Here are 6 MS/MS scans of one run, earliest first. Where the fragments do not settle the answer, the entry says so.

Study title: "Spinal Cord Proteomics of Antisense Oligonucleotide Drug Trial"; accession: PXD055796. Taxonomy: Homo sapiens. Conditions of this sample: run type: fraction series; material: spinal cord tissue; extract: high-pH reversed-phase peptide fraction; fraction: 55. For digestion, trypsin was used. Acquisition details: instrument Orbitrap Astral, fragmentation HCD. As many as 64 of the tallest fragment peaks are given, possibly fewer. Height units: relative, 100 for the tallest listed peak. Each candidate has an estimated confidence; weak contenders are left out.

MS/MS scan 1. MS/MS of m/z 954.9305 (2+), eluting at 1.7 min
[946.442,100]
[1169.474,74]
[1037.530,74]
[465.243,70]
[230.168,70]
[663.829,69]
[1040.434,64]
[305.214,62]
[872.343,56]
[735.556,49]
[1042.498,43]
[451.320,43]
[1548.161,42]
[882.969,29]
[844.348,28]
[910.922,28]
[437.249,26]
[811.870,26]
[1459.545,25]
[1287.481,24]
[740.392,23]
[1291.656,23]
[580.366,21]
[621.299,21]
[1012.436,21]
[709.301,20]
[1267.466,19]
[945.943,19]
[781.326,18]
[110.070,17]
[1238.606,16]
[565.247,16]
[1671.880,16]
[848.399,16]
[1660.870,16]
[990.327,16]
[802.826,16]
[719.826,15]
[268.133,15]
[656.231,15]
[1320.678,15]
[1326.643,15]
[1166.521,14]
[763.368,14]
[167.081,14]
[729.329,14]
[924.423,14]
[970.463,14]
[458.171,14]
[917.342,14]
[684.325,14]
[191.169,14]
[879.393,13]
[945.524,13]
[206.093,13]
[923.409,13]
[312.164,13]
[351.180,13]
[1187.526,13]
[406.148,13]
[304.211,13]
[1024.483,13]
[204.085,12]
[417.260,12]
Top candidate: (+304.21)-C(+57.02)SC(+57.02)C(+57.02)PAEC(+57.02)EK(+304.21) (prob. 99%)
Precursor error: -1.6 ppm
Marked peaks:
1169.474 b7
1037.530 y6
465.243 b1
1040.434 b6
305.214 intact tag
872.343 b4
451.320 y1
844.348 a4
437.249 a1
740.392 y3
580.366 y2
1012.436 a6
458.171 C(+57.02)PAE internal

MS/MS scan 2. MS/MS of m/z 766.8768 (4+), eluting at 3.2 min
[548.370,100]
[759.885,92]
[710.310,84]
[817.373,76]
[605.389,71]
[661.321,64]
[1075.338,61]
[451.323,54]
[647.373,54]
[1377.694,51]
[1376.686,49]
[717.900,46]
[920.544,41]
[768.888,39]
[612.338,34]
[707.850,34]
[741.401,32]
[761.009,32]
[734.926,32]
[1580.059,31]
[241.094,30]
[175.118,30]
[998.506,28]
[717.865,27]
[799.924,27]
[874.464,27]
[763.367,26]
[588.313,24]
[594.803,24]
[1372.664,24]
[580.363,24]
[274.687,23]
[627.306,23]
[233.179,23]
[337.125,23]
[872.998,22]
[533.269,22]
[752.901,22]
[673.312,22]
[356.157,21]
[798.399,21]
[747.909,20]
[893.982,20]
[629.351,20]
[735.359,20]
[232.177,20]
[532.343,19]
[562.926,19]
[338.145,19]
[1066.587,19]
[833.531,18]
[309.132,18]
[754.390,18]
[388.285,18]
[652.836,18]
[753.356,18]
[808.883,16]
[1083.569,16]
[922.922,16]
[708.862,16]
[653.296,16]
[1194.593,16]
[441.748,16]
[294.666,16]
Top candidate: (+304.21)-SHTS(+79.97)EGAHLDITPNSGAAGNSAGPK(+304.21) (prob. 75%); else (+304.21)-S(+79.97)HTSEGAHLDITPNSGAAGNSAGPK(+304.21) (prob. 5%)
Marked peaks for the first candidate:
548.370 y2
710.310 b10 2+
817.373 b12 2+
605.389 y3
661.321 b10-H3PO4 2+
451.323 y1
612.338 b3-H2O
717.865 b11-H3PO4 2+
274.687 y2 2+
922.922 b14 2+

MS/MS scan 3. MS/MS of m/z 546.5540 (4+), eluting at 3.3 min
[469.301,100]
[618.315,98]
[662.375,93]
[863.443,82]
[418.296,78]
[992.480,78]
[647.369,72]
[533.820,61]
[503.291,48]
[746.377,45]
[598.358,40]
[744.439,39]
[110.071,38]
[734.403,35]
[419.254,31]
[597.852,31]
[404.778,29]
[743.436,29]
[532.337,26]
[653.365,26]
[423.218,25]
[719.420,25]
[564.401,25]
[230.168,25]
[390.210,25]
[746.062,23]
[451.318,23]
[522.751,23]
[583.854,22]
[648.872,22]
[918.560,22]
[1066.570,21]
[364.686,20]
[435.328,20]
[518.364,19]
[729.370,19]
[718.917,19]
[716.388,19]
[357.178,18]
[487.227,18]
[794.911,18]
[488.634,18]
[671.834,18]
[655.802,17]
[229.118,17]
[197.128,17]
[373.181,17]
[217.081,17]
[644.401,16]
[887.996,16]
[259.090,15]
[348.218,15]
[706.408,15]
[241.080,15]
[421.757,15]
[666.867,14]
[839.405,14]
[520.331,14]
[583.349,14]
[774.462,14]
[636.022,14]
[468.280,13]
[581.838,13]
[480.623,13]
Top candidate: (+304.21)-AK(+304.21)EEQELQDIQSR with an M+1 precursor (prob. 99%)
Marked peaks:
469.301 b3 2+
618.315 y5
662.375 b6 2+
533.820 b4 2+
503.291 y4
746.377 y6
598.358 b5 2+ isotope
597.852 b5 2+
404.778 b2 2+
653.365 b6-H2O 2+
719.420 b7 2+ isotope
390.210 y3
364.686 y6-H2O 2+
718.917 b7 2+
357.178 LQD internal
373.181 y3-NH3
887.996 b10-H2O 2+

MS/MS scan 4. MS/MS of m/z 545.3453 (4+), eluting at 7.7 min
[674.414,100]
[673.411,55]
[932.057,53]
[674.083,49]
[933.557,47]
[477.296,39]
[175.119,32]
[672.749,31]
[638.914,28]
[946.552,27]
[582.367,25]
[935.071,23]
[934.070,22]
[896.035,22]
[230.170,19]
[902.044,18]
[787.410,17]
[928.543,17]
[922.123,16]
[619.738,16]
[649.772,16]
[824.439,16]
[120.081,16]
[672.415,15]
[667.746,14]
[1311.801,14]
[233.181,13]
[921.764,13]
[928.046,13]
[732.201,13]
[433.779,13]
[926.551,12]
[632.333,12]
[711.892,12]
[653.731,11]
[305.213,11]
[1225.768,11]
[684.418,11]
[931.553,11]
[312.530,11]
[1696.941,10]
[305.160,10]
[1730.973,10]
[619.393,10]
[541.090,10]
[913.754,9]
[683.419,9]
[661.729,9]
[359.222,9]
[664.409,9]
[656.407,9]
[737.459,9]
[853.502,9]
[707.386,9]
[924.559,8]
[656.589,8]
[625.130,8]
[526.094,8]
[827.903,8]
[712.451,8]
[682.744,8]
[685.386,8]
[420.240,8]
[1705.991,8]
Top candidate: (+304.21)-K(+304.21)ESPLLFK(+304.21)FR with an M+1 precursor (prob. 99%)
Marked peaks:
477.296 b3 2+
175.119 y1
638.914 b6 2+
582.367 b5 2+
120.081 imm(F)
1311.801 y8
433.779 b2 2+
305.213 intact tag
305.160 y2-NH3
619.393 b8 3+
656.407 y8 2+
737.459 y3-NH3
712.451 b7 2+

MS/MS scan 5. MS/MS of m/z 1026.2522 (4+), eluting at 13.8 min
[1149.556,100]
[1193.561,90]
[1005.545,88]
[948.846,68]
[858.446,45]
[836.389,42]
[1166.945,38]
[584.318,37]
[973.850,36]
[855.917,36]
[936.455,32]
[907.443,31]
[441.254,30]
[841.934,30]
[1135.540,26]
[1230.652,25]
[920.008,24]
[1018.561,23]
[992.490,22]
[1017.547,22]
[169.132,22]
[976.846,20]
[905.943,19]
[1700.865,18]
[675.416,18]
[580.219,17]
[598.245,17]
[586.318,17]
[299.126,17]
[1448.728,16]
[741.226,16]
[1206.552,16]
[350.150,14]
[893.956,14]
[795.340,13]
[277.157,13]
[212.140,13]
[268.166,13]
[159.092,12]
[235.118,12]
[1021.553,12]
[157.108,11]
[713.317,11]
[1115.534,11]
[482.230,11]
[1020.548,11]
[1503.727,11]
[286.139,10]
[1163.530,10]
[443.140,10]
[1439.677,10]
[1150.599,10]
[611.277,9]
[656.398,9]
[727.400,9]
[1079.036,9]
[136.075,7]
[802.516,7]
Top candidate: (+304.21)-QLQIDDPDHFGSATLPDDDPVAWIELDAHPPGSAR with an M+2 precursor (prob. 60%)
Marked peaks:
1149.556 y11
858.446 y16 2+
584.318 y6
855.917 b13-H2O 2+
907.443 y9
1135.540 b18 2+
1017.547 b6
1448.728 y13
268.166 PVA internal
159.092 imm(W)
157.108 y1-H2O
443.140 DDPD internal
656.398 b3-H2O

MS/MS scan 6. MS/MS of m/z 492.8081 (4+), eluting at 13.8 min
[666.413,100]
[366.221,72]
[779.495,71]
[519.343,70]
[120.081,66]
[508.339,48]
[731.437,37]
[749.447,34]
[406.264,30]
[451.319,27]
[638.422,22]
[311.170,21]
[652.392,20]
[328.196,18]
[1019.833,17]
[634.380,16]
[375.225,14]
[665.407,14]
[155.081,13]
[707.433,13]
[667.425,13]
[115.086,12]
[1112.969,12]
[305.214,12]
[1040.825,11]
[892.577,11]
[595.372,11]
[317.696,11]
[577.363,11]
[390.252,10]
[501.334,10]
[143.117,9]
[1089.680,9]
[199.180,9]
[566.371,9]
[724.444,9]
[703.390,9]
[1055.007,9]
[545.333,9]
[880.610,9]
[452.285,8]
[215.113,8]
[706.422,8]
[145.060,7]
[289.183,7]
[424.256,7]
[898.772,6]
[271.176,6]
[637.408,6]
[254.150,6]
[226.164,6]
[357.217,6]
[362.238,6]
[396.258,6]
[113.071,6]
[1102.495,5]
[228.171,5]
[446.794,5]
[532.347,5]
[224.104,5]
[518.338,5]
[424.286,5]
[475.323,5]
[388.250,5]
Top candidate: (+304.21)-TLFILRGLPGSGK(+304.21) with an M+1 precursor (prob. 90%)
Marked peaks:
666.413 b3
366.221 y5-H2O 2+
779.495 b4
519.343 b2
120.081 imm(F)
508.339 y2
731.437 y5-H2O
749.447 y5
406.264 b1
451.319 y1
638.422 a3
652.392 y4
634.380 y4-H2O
375.225 y5 2+
155.081 PG internal
305.214 intact tag
892.577 b5
595.372 y3
317.696 y4-H2O 2+
577.363 y3-H2O
501.334 b2-H2O
145.060 GS internal
289.183 y3-H2O 2+
226.164 y1 2+